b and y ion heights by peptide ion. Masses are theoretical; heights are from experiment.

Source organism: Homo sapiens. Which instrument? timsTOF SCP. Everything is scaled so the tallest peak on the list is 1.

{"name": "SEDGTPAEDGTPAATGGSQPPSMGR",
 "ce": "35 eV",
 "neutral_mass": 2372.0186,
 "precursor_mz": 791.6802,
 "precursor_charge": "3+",
 "masses": [322.663, 332.109, 490.178, 537.753, 644.318, 658.268, 942.431, 973.452, 1228.496, 1457.603],
 "heights": [0.566, 0.615, 0.531, 1.000, 0.545, 0.776, 0.727, 0.545, 0.434, 0.182],
 "ann": ["y6^2+", "b3", "b5", "y11^2+", "y6", "b7", "y20^2+", "y10", "b13", "b16"]}

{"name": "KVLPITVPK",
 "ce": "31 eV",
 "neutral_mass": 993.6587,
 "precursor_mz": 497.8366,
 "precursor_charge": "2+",
 "masses": [228.171, 244.166, 341.255, 343.234, 438.307, 444.282, 551.392, 557.366, 652.439, 654.419, 751.508, 767.503, 866.571],
 "heights": [0.525, 0.333, 0.284, 0.507, 0.372, 0.255, 0.270, 0.347, 0.390, 1.000, 0.354, 0.358, 0.347],
 "ann": ["b2", "y2", "b3", "y3", "b4", "y4", "b5", "y5", "b6", "y6", "b7", "y7", "y8"]}

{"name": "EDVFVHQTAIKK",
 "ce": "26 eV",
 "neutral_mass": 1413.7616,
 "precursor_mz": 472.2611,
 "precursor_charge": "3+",
 "masses": [230.168, 245.077, 275.208, 344.145, 344.721, 388.292, 413.251, 428.203, 459.329, 462.785, 491.214, 536.319, 560.377, 585.853, 634.835, 643.367, 688.435, 727.341, 825.494, 855.400, 924.562, 1027.484],
 "heights": [0.087, 0.113, 0.189, 0.083, 0.088, 0.162, 0.386, 0.056, 0.129, 0.543, 0.081, 1.000, 0.224, 0.228, 0.048, 0.074, 0.147, 0.042, 0.062, 0.052, 0.048, 0.046],
 "ann": ["y4^2+", "b2", "y2", "b3", "y6^2+", "y3", "y7^2+", "b7^2+", "y4", "y8^2+", "b4", "y9^2+", "y5", "y10^2+", "b11^2+", "y11^2+", "y6", "b6", "y7", "b7", "y8", "b9"]}

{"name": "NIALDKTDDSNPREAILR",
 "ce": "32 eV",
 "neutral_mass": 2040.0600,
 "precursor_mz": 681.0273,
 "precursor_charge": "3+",
 "masses": [299.171, 401.287, 472.324, 528.301, 601.367, 643.328, 693.852, 757.900, 815.413, 820.897, 871.955, 907.474, 986.479],
 "heights": [0.349, 0.377, 0.241, 1.000, 0.253, 0.554, 0.482, 0.273, 0.514, 0.478, 0.442, 0.847, 0.341],
 "ann": ["b3", "y3", "y4", "y9^2+", "y5", "y11^2+", "y12^2+", "y13^2+", "y14^2+", "b15^2+", "y15^2+", "y16^2+", "b9"]}

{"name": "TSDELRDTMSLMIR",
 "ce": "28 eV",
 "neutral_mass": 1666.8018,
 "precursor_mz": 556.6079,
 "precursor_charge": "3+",
 "masses": [288.203, 419.243, 532.328, 619.360, 682.855, 740.368, 750.400, 783.884],
 "heights": [0.757, 0.534, 0.622, 0.291, 0.777, 0.990, 0.932, 1.000],
 "ann": ["y2", "y3", "y4", "y5", "y11^2+", "y12^2+", "y6", "y13^2+"]}

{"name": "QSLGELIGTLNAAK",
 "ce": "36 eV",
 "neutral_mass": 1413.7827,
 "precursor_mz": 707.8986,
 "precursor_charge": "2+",
 "masses": [216.098, 289.187, 386.203, 403.230, 515.246, 516.314, 617.362, 628.330, 674.383, 741.414, 787.467, 900.551, 1086.615, 1199.699],
 "heights": [0.589, 0.584, 0.332, 0.304, 0.453, 0.304, 0.374, 0.458, 0.949, 0.304, 1.000, 0.406, 0.252, 0.421],
 "ann": ["b2", "y3", "b4", "y4", "b5", "y5", "y6", "b6", "y7", "b7", "y8", "y9", "y11", "y12"]}

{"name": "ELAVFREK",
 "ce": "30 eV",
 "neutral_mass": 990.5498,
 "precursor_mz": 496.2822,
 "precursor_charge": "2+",
 "masses": [243.134, 276.155, 432.257, 579.325, 678.393, 749.430, 845.452, 862.515],
 "heights": [0.376, 0.243, 0.645, 0.339, 0.284, 1.000, 0.193, 0.084],
 "ann": ["b2", "y2", "y3", "y4", "y5", "y6", "b7", "y7"]}

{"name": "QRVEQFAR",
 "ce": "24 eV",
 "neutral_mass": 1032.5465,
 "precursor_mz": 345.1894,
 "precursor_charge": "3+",
 "masses": [246.156, 285.167, 384.235, 393.224, 513.278, 521.283, 641.337, 650.326, 749.394, 788.405],
 "heights": [0.835, 0.622, 0.854, 0.903, 0.680, 0.563, 1.000, 0.864, 0.845, 0.456],
 "ann": ["y2", "b2", "b3", "y3", "b4", "y4", "b5", "y5", "y6", "b6"]}

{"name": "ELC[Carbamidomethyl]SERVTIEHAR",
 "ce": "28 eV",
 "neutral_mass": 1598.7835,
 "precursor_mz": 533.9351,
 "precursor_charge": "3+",
 "masses": [243.134, 313.174, 363.698, 383.215, 403.165, 488.232, 491.283, 512.258, 555.804, 599.320, 625.342, 679.336, 726.389, 735.878, 825.458, 975.456],
 "heights": [0.291, 0.700, 0.404, 0.488, 0.350, 0.108, 0.611, 0.596, 0.483, 0.744, 0.232, 1.000, 0.443, 0.419, 0.404, 0.236],
 "ann": ["b2", "y5^2+", "y6^2+", "y3", "b3", "b8^2+", "y8^2+", "y4", "y9^2+", "y10^2+", "y5", "y11^2+", "y6", "y12^2+", "y7", "b8"]}

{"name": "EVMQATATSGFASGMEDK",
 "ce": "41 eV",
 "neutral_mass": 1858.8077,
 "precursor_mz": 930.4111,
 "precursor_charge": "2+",
 "masses": [360.159, 391.182, 488.217, 522.223, 559.254, 579.244, 660.302, 666.276, 731.339, 737.313, 832.387, 884.382, 919.419, 941.403, 1028.435, 1129.483, 1194.546, 1200.520, 1301.568, 1372.605],
 "heights": [0.807, 0.714, 0.815, 0.513, 0.748, 0.824, 0.622, 0.151, 1.000, 0.319, 0.496, 0.958, 0.849, 0.630, 0.630, 0.807, 0.185, 0.286, 0.487, 0.689],
 "ann": ["b3", "y3", "b4", "y4", "b5", "y5", "b6", "y6", "b7", "y7", "b8", "y8", "b9", "y9", "y10", "y11", "b12", "y12", "y13", "y14"]}

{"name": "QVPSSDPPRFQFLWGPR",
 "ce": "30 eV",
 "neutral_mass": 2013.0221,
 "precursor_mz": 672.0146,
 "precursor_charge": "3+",
 "masses": [652.357, 700.883, 750.386, 758.396, 801.912, 845.428, 893.955],
 "heights": [0.155, 0.858, 0.319, 0.461, 0.509, 0.496, 1.000],
 "ann": ["y10^2+", "y11^2+", "b13^2+", "y12^2+", "y13^2+", "y14^2+", "y15^2+"]}

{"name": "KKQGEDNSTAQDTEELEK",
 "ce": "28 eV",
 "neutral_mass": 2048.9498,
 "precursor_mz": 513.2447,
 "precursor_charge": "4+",
 "masses": [324.166, 343.677, 374.690, 385.256, 389.239, 444.215, 494.738, 518.282, 530.257, 571.320, 594.286, 647.325, 651.800, 686.347, 748.372, 800.390, 863.399, 1059.506, 1163.543, 1187.565],
 "heights": [0.717, 0.669, 0.786, 0.634, 0.524, 0.841, 0.738, 0.593, 1.000, 0.600, 0.421, 0.876, 0.869, 0.545, 0.310, 0.648, 0.938, 0.421, 0.745, 0.372],
 "ann": ["y5^2+", "b6^2+", "y6^2+", "b3", "y3", "b8^2+", "b9^2+", "y4", "b10^2+", "b5", "b11^2+", "y5", "b12^2+", "b6", "y6", "b7", "y7", "b10", "y10", "b11"]}

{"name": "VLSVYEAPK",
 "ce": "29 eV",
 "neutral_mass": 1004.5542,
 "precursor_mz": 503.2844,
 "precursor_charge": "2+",
 "masses": [244.166, 399.260, 444.245, 607.309, 706.377, 793.409, 906.493],
 "heights": [0.821, 0.901, 0.576, 0.649, 0.649, 0.609, 1.000],
 "ann": ["y2", "b4", "y4", "y5", "y6", "y7", "y8"]}

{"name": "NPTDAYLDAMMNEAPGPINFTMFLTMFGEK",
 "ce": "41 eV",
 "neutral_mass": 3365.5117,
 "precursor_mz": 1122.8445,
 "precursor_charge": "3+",
 "masses": [276.155, 313.151, 333.177, 428.178, 480.245, 499.215, 611.286, 662.278, 712.333, 733.346, 775.362, 825.417, 838.415, 890.389, 915.452, 950.970, 961.426, 972.486, 1015.492, 1072.513, 1092.467, 1103.526, 1138.033, 1223.507, 1239.072, 1337.550, 1537.630],
 "heights": [0.312, 0.349, 0.198, 0.282, 0.211, 0.141, 0.601, 0.329, 0.265, 0.232, 0.221, 0.265, 0.373, 0.238, 1.000, 0.174, 0.305, 0.221, 0.265, 0.148, 0.319, 0.245, 0.161, 0.030, 0.292, 0.373, 0.117],
 "ann": ["y2", "b3", "y3", "b4", "y4", "b5", "y5", "b6", "y6", "y12^2+", "b7", "y7", "y14^2+", "b8", "y16^2+", "y17^2+", "b9", "y8", "y18^2+", "y19^2+", "b10", "y9", "y20^2+", "b11", "y22^2+", "b12", "b14"]}